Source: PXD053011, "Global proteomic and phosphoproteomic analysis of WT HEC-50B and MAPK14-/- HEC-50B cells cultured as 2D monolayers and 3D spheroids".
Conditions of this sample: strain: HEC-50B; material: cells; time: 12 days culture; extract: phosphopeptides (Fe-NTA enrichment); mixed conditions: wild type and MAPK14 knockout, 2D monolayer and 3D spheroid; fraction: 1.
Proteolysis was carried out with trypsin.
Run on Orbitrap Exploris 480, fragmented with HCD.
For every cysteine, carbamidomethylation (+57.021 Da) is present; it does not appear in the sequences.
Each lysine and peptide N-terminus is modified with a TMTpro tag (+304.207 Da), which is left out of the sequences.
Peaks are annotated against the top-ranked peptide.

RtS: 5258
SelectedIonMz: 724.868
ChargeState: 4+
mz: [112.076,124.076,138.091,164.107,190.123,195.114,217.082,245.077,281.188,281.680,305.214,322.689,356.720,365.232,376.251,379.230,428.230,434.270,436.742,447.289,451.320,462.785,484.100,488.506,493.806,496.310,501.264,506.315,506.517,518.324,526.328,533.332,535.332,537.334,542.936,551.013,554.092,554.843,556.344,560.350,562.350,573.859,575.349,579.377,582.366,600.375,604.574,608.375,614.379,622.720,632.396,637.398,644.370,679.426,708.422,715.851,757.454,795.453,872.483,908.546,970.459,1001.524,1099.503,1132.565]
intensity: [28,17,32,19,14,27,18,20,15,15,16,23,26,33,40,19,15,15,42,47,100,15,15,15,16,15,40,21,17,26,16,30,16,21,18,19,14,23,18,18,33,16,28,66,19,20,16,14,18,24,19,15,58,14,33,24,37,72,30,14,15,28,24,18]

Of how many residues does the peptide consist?
Residue count: 20.

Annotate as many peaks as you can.
m/z 451.320: y1 +K
m/z 579.377: y2 +Q
m/z 708.422: y3 +E
m/z 795.453: y4 +S
m/z 908.546: y5 +L
m/z 376.251: b1 +A
m/z 447.289: b2 +A
m/z 575.349: b3 +Q
m/z 970.459: b6 +S(ph)LD
m/z 1099.503: b7 +E
m/z 562.350: y2-NH3
m/z 281.680: y2-NH3^2
m/z 644.370: b4-H3PO4
m/z 757.454: b5-H3PO4
m/z 872.483: b6-H3PO4
m/z 1001.524: b7-H3PO4
m/z 1132.565: b8-H3PO4
m/z 217.082: internal TD
m/z 245.077: internal DE
m/z 305.214: tag ion

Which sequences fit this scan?
AAQS(ph)LDEMSQTITDLLSEQK 99%

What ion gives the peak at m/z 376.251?
Assignment for m/z 376.251: b1, i.e. the first residue (A), charge 1+.